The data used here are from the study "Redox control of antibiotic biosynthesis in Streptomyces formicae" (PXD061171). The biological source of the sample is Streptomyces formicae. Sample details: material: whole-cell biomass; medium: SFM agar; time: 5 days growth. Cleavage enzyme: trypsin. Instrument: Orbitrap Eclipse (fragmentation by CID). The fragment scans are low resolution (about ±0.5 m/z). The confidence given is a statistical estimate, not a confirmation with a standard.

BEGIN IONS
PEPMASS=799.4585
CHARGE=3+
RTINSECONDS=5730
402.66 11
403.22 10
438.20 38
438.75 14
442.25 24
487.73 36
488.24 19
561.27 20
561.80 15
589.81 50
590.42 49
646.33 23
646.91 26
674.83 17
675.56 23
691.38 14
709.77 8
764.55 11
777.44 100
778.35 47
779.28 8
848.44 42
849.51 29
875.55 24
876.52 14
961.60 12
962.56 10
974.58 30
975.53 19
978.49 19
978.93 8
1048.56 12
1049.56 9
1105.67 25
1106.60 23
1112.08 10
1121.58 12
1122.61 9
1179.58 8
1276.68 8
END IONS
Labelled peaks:
- 442.25: y4
- 777.44: y7
- 848.44: y8
- 961.60: y9
- 1048.56: y10
- 1105.67: y11
- 691.38: b4
- 875.55: b6
- 438.20: b6(2+)
- 974.58: b7
- 487.73: b7(2+)
- 1121.58: b8
- 589.81: b9(2+)
- 646.33: b10(2+)
- 674.83: b11(2+)
- 978.49: b17(2+)
- 1112.08: b20(2+)
- 561.27: y5-18 or b8(2+)
- 778.35: y7 iso1
- 849.51: y8 iso1
- 876.52: b6 iso1
- 975.53: b7 iso1
- 1049.56: y10 iso1
- 1122.61: b8 iso1
Assignment: [TMTpro]-TGEVLAVFGLGSLAPTHPVAR - firm, 99%
Elemental formula: C103[13C]7H179N27[15N]2O30 | Precursor error: -0.5 ppm | Share of listed intensity explained: 72% | Bond coverage: 12 of 20 | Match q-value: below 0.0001 | Protein: ATPase component of ABC transporter (KY5_0005c, A0A291QNM4) | Location: 170-190 | Protein's organism: Streptomyces formicae | Order taken from the database: T1-V4, L5-A6, P15-H17, P18-A20